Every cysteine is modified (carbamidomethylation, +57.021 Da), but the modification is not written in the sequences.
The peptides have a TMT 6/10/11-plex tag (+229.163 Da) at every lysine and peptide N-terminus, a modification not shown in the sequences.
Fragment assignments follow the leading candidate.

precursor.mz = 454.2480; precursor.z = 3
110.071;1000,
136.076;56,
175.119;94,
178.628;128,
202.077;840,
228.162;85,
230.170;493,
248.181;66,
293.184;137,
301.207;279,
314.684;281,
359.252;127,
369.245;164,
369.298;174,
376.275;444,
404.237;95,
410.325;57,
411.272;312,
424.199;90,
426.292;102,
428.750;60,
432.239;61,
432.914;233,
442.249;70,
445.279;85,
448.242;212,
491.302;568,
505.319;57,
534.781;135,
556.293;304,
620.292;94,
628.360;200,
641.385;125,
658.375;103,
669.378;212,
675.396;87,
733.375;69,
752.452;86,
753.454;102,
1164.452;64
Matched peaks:
imm H	110.071
whole tag	230.170
y3²⁺	314.684
y1-NH3	359.252
y1	376.275
parent-CH4SO³⁺	432.914
b2-CH4SO	442.249
parent-H2O³⁺	448.242
y2	491.302
b3-CH4SO	556.293
b3	620.292
y3	628.360
b4-CH4SO	669.378
b4	733.375
Suggested sequence: M(ox)ENLHDK
Reliability: high
Calculated monoisotopic mass: 1359.7222 Da | Backbone bonds with an ion: 4 of 6 | Residues the ladder does not order: M1-N3

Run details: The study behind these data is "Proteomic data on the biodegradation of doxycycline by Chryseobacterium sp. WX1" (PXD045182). organism=Chryseobacterium sp. P567. Digested with trypsin. The measurements used Orbitrap Exploris 480 as the mass spectrometer and HCD for fragmentation.